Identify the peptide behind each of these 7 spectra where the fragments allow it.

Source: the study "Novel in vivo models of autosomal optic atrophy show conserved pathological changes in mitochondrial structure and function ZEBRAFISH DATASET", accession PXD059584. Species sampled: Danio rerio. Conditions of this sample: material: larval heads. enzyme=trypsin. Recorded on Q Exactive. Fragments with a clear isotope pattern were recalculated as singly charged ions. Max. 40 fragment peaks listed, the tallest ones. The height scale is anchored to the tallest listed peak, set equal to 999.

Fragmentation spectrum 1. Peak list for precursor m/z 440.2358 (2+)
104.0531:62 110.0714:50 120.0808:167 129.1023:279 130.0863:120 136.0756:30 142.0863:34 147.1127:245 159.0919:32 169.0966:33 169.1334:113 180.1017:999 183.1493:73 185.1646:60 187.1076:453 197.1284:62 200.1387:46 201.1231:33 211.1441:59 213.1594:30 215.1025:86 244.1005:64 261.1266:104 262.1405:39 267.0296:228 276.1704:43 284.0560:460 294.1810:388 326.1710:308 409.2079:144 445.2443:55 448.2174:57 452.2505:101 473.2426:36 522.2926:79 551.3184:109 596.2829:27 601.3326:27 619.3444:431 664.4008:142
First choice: LM[Oxidation]PLDFK, probability 95%
Precursor mass error: -0.1 ppm
Share of listed intensity explained: 42%
Protein: Antithrombin-III (serpinc1, Q8AYE3)
Location: 185-191
Species: Danio rerio
Peaks accounted for:
- 147.1127: y1
- 294.1810: y2
- 409.2079: y3
- 522.2926: y4
- 619.3444: y5
- 261.1266: b2
- 129.1023: y1-18
- 130.0863: y1-17
- 276.1704: y2-18
- 601.3326: y5-18
- 197.1284: b2-64
- 326.1710: PLD internal
- 473.2426: PLDF internal
- 104.0531: M immonium
- 120.0808: F immonium

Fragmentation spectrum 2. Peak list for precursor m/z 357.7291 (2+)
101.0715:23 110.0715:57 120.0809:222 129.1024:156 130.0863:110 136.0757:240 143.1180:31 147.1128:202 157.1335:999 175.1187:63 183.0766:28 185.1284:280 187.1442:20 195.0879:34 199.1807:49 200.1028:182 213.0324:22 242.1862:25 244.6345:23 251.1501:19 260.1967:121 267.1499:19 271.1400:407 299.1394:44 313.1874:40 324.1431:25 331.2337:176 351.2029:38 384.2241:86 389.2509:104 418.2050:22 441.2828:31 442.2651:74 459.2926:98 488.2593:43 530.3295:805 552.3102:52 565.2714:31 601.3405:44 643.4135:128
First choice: ALAQAIK, probability 70%; alternatively ALAQALK, probability 25%
Mass alone cannot separate the I and L versions.
Peaks accounted for (best match):
- 147.1128: y1
- 260.1967: y2
- 331.2337: y3
- 459.2926: y4
- 530.3295: y5
- 643.4135: y6
- 185.1284: b2
- 384.2241: b4
- 129.1024: y1-18
- 130.0863: y1-17
- 242.1862: y2-18
- 441.2828: y4-18
- 442.2651: y4-17
- 157.1335: a2
- 200.1028: AQ internal
- 271.1400: AQA internal
- 313.1874: LAQ internal
- 101.0715: Q immonium

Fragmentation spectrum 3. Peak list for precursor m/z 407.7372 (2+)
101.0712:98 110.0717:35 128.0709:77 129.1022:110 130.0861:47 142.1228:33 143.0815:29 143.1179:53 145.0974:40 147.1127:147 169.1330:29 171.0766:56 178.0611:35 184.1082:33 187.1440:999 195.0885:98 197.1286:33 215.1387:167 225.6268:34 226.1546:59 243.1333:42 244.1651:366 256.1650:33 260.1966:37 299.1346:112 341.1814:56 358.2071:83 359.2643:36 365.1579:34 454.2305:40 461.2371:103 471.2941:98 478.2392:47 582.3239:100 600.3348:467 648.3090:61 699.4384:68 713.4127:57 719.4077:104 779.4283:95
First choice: TLEINPK, probability 95%
Precursor mass error: +0.3 ppm
Share of listed intensity explained: 68%
Peaks accounted for:
- 147.1127: y1
- 244.1651: y2
- 358.2071: y3
- 471.2941: y4
- 600.3348: y5
- 713.4127: y6
- 215.1387: b2
- 129.1022: y1-18
- 130.0861: y1-17
- 226.1546: y2-18
- 341.1814: y3-17
- 582.3239: y5-18
- 197.1286: b2-18
- 187.1440: a2
- 243.1333: LE internal
- 454.2305: EINP internal

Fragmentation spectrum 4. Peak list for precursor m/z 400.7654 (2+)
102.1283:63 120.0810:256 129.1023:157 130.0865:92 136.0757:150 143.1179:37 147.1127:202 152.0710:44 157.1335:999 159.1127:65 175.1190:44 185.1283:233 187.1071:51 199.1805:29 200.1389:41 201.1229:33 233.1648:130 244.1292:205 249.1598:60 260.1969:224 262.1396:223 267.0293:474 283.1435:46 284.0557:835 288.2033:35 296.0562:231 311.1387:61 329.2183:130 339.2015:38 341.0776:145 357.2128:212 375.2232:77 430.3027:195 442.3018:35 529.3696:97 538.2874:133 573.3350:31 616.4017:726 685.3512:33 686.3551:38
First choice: ALSVGLIK, probability 90%
Precursor mass error: -0.6 ppm
Share of listed intensity explained: 51%
Protein: 26S proteasome non-ATPase regulatory subunit 13 (psmd13, Q7ZU69)
Location: 316-323
Species: Danio rerio
Peaks accounted for:
- 147.1127: y1
- 260.1969: y2
- 430.3027: y4
- 529.3696: y5
- 616.4017: y6
- 185.1283: b2
- 129.1023: y1-18
- 130.0865: y1-17
- 157.1335: a2
- 159.1127: SV-28 internal
- 187.1071: SV internal
- 201.1229: LS internal
- 244.1292: SVG internal
- 357.2128: LSVG internal

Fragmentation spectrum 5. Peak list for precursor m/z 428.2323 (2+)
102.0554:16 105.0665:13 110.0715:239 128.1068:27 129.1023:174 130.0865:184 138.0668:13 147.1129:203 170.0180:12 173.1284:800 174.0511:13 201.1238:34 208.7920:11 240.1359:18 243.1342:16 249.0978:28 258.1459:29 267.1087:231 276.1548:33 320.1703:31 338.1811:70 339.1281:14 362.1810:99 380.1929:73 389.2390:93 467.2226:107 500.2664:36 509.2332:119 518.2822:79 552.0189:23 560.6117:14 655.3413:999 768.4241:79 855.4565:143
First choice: SIHELEK, probability 95%
Precursor mass error: +0.3 ppm
Share of listed intensity explained: 96%
Peaks accounted for:
- 147.1129: y1
- 276.1548: y2
- 389.2390: y3
- 518.2822: y4
- 655.3413: y5
- 768.4241: y6
- 201.1238: b2
- 338.1811: b3
- 467.2226: b4
- 129.1023: y1-18
- 130.0865: y1-17
- 258.1459: y2-18
- 500.2664: y4-18
- 320.1703: b3-18
- 173.1284: a2
- 855.4565: precursor
- 243.1342: EL internal
- 249.0978: HE-18 internal
- 267.1087: HE internal
- 362.1810: IHE-18 internal
- 380.1929: IHE internal
- 509.2332: HELE internal
- 102.0554: E immonium
- 110.0715: H immonium

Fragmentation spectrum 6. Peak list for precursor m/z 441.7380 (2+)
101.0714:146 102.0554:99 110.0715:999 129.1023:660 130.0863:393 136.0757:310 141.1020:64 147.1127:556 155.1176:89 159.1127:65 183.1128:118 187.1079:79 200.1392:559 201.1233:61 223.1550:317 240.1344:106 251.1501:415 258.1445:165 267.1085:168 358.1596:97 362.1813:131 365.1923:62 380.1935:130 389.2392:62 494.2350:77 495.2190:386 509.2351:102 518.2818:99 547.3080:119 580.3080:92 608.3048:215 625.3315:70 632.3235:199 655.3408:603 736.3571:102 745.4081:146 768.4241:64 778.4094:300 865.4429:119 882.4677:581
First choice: HLEDLQK, probability 95%
Precursor mass error: +0.9 ppm
Share of listed intensity explained: 64%
Protein: Laminin subunit alpha-5 isoform X1 (lama5, A0AC58IIP2)
Location: 2387-2393
Species: Danio rerio
Peaks accounted for:
- 147.1127: y1
- 632.3235: y5
- 745.4081: y6
- 251.1501: b2
- 380.1935: b3
- 495.2190: b4
- 608.3048: b5
- 736.3571: b6
- 129.1023: y1-18
- 130.0863: y1-17
- 258.1445: y2-17
- 362.1813: b3-18
- 223.1550: a2
- 580.3080: a5
- 882.4677: precursor
- 358.1596: LED internal
- 101.0714: Q immonium
- 102.0554: E immonium
- 110.0715: H immonium

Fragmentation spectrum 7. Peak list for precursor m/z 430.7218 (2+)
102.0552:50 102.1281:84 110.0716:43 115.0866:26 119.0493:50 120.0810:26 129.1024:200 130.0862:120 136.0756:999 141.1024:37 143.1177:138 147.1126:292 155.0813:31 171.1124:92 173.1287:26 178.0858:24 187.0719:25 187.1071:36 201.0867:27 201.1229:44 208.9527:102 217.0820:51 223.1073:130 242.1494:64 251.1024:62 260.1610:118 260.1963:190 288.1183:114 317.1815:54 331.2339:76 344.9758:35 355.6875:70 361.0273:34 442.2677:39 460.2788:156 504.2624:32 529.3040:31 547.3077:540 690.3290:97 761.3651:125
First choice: VAADEDLK, probability 90%
Precursor mass error: +0.4 ppm
Share of listed intensity explained: 31%
Protein: Sorting nexin (snx6, F8W5C6)
Location: 285-292
Species: Danio rerio
Peaks accounted for:
- 147.1126: y1
- 260.1963: y2
- 504.2624: y4
- 690.3290: y6
- 761.3651: y7
- 171.1124: b2
- 242.1494: b3
- 129.1024: y1-18
- 130.0862: y1-17
- 143.1177: a2
- 102.0552: E immonium